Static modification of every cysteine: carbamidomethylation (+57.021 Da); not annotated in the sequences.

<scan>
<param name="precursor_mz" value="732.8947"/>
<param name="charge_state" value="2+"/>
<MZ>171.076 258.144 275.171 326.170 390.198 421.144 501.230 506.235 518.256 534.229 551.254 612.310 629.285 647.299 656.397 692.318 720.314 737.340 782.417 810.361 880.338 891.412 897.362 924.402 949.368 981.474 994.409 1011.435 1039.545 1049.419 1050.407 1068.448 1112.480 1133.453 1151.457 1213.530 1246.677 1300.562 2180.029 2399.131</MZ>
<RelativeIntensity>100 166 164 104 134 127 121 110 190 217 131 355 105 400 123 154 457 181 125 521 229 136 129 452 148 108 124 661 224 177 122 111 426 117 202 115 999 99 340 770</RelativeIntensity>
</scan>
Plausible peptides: {"FAPQVEHPTPLTK": 0.60}
Measured neutral mass: 1463.775 Da
Annotated peaks:
* 656.397 = y6
* 1246.677 = y11

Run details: The sample material stems from Homo sapiens. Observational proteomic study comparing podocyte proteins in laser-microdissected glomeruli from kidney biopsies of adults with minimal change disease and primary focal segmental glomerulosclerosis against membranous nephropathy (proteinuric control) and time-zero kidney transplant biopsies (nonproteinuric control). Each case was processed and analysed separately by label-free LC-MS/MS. Conditions of this sample: material: kidney glomeruli (laser-microdissected, FFPE biopsy); clinical group: membranous nephropathy. The digesting enzyme was trypsin. MS/MS acquired on Q Exactive.